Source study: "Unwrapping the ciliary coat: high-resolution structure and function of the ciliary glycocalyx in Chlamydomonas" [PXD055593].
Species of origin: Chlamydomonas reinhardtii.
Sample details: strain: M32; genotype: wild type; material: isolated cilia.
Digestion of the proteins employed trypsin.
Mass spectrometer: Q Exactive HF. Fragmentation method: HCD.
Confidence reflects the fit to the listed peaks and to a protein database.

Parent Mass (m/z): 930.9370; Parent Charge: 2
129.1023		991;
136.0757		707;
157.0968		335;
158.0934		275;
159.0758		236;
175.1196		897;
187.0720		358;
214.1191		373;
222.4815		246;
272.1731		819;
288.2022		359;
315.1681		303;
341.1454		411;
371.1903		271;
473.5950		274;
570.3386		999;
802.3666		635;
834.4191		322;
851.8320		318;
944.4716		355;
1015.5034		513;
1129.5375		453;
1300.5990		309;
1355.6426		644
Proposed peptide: GVGEYPENAC(cam)VDLANPR
Estimated confidence: confident, 99%
Matched intensity: 73%
Cleavages seen: 9 of 16
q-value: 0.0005
Protein match: Guanylate cyclase domain-containing protein (CHLRE_14g624450v5, A0A2K3CYA8)
Residues: 227-243
Fragment ions:
129.1023		991 [a2];
136.0757		707 [imm. Y];
157.0968		335 [b2];
158.0934		275 [y1-NH3];
159.0758		236 [internal GE-CO];
175.1196		897 [y1];
187.0720		358 [internal GE];
214.1191		373 [b3];
222.4815		246 [?];
272.1731		819 [y2];
288.2022		359 [?];
315.1681		303 [?];
341.1454		411 [internal PEN];
371.1903		271 [?];
473.5950		274 [?];
570.3386		999 [y5];
802.3666		635 [?];
834.4191		322 [?];
851.8320		318 [?];
944.4716		355 [y8];
1015.5034		513 [y9];
1129.5375		453 [y10];
1300.5990		309 [?];
1355.6426		644 [y12]